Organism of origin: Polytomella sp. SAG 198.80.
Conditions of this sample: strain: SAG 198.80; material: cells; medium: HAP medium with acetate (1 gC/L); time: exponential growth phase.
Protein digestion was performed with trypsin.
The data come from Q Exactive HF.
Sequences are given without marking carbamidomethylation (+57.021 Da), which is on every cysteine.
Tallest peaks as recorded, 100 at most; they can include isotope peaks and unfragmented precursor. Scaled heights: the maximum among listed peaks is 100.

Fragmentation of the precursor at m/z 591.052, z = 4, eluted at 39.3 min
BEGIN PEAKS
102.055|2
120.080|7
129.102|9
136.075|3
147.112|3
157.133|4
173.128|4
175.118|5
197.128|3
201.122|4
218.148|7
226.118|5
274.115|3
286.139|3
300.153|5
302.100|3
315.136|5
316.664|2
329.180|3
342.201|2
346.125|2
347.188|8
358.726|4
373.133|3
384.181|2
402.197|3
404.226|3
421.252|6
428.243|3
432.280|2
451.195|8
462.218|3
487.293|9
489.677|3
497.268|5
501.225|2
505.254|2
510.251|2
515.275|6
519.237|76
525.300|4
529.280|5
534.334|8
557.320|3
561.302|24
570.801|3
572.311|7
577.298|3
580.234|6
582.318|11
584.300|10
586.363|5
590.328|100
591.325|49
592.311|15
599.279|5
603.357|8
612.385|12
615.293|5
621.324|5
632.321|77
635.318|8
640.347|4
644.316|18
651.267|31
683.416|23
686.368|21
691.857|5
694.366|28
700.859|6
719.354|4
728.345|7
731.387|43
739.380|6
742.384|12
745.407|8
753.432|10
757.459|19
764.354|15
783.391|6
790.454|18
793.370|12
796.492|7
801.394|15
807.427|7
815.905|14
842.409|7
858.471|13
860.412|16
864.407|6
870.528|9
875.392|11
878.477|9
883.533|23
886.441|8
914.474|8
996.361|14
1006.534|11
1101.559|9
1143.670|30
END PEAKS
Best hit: DKGTLSEEKLGELTEVLGDEAK, near certain, 99%
Mods: none; Chemical formula: C100H169N25O40; Explained intensity: 34%; Bonds covered: 12 of 21; From protein: Nucleolar protein 56 (PPAR00522_LOCUS3301, A0A7S0YB79); Precursor neutral mass: 2360.179 Da; Stretches of unproven order: D1-T4, S6-L10, G11-E12, T14-E15
Peaks accounted for:
y1 +K 147.11
y2 +A 218.15
y3 +E 347.19
y4 +D 462.22
y5 +G 519.24
y6 +L 632.32
y6^2 316.66
y7 +V 731.39
b4 402.20
b5 +L 515.28
b10 1101.56
b12^2 +GE 644.32
b13^2 +L 700.86
b15^2 +TE 815.91
b16^3 +V 577.30
y1-H2O 129.10
y2-NH3 201.12
y3-H2O 329.18
y5-H2O 501.23
y6-NH3 615.29
y8-H2O 842.41
y10-NH3^2 529.28
b2-H2O 226.12
b4-H2O 384.18
b5-H2O 497.27
b6-H2O 584.30
b11-H2O^2 570.80
b12-H2O^2 635.32
b13-H2O^2 691.86
b14-H2O^2 742.38
int. LGD 286.14
int. LGE 300.15
int. EVL 342.20
int. SEE 346.13
int. GDEA 373.13
imm. E 102.06
Likely co-fragmented peptide: HAVLICLAQIAEGCSK (3+, m/z 590.64): b4 421.25, y4 451.20, b5 534.33, y5 580.23, b6 694.37, y7 764.35